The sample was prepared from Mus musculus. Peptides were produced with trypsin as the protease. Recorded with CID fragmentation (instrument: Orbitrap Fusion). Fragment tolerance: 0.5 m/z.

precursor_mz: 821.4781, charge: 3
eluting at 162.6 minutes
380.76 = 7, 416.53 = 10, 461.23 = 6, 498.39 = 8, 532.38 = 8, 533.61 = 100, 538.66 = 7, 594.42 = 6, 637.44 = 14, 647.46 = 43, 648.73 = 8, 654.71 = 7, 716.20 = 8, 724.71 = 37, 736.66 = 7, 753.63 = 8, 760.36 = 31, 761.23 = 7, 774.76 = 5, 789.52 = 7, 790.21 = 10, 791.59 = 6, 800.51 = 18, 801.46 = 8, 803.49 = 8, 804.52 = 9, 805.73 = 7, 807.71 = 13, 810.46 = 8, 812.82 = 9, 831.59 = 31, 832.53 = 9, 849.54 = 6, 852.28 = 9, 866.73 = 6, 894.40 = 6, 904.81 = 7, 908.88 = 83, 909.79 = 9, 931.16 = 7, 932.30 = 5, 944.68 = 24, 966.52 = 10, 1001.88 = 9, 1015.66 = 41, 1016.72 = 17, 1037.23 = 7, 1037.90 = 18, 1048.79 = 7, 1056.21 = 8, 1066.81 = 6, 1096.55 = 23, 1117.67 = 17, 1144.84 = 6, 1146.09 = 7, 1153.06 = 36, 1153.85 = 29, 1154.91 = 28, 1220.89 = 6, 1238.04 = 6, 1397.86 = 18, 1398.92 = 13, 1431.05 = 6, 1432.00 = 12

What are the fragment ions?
[(533.61, "y_9^2"), (908.88, "y_17^2"), (647.46, "b_4"), (1015.66, "b_8"), (724.71, "y_13^2"), (760.36, "y_14^2"), (831.59, "b_6"), (944.68, "b_7"), (1096.55, "b_19^2"), (1397.86, "b_12"), (1016.72, "b_8 13C"), (637.44, "y_5-NH3"), (1398.92, "b_12 13C"), (807.71, "y_15-H2O^2"), (966.52, "y_18^2"), (416.53, "b_6^2"), (790.21, "b_14-H2O^2"), (832.53, "b_6 13C"), (852.28, "y_16^2"), (1001.88, "y_19^2"), (753.63, "y_6"), (532.38, "b_3"), (736.66, "y_6-NH3"), (1037.23, "y_20^2"), (654.71, "y_5"), (1048.79, "y_9-NH3"), (1144.84, "b_20^2"), (1431.05, "y_13-NH3"), (866.73, "y_7"), (461.23, "b_2"), (1220.89, "y_11-NH3")]

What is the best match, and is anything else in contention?
[TMT6plex]-C[Carbamidomethyl]AADLALAPLGDAQLVLLRPR - very strong

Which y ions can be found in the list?
y5, y6, y7, y9, y13, y14, y16, y17, y18, y19 and y20.

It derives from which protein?
Probable peptidyl-tRNA hydrolase (Ptrh1, Q8BW00), residues 62 to 82.

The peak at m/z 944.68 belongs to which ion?
That peak, m/z 944.68, is b_7: the first 7 residues (CAADLAL), charge 1+.

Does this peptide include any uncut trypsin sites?
It has none.